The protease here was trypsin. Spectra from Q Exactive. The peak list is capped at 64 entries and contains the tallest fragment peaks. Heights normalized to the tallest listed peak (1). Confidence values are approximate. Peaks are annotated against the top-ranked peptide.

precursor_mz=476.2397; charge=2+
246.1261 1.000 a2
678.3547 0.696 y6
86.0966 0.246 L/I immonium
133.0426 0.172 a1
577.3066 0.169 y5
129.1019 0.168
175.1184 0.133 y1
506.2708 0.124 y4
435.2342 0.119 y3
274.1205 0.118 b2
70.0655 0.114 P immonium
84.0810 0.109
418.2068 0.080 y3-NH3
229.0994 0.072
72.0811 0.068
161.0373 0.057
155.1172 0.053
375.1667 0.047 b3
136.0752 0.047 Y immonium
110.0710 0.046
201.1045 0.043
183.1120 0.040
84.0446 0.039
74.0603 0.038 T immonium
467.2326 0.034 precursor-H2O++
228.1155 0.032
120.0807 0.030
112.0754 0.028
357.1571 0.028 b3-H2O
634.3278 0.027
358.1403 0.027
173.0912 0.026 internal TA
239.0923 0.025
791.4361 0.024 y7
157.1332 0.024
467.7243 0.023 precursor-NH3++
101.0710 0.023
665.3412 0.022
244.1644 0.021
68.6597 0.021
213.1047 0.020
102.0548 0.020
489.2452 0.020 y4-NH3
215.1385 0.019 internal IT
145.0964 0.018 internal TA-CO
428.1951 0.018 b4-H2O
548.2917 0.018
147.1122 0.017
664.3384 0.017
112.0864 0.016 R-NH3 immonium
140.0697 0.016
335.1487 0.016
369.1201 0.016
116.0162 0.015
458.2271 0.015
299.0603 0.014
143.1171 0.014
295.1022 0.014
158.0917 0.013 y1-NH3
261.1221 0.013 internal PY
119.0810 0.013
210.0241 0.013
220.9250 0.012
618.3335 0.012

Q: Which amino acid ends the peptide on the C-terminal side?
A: The residue is arginine (R).

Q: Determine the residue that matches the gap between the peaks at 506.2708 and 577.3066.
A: They sit 71.0358 apart, and that matches alanine (A) (residue mass 71.0371).

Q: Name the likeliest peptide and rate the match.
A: C[+57.0215]ITAAPYR [0.99]

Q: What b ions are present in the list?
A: b2 and b3.

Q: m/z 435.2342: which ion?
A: That peak, m/z 435.2342, is y3: the last 3 residues (PYR), charge 1+.

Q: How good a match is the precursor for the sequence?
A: With a calculated m/z of 476.2395, the error comes to +0.5 ppm.

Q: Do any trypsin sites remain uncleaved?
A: Zero.